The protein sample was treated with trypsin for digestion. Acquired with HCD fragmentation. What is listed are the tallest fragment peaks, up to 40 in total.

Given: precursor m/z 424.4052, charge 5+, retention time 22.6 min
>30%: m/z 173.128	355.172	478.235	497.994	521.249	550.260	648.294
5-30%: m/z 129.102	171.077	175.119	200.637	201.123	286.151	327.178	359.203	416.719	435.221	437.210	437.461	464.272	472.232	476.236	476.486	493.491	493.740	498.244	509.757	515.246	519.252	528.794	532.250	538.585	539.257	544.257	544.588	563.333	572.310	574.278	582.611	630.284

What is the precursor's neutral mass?
Result 2116.990 Da; calc: (m/z − 1.00728) × 5.

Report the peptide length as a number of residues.
A total of 16 residues.

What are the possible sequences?
ESRPSEEREWDREKER 99%

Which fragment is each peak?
{"b_3-H2O": 355.17, "y_12(3+)": 550.26, "y_10(3+)": 478.24, "y_11(3+)": 521.25, "y_1": 175.12, "y_5(2+)": 359.20, "y_2-H2O": 286.15, "internal REW": 472.23, "y_13(3+)": 582.61, "b_5-H2O": 539.26, "y_9(3+)": 435.22, "y_7(2+)": 509.76, "y_8(2+)": 574.28, "y_6(2+)": 416.72}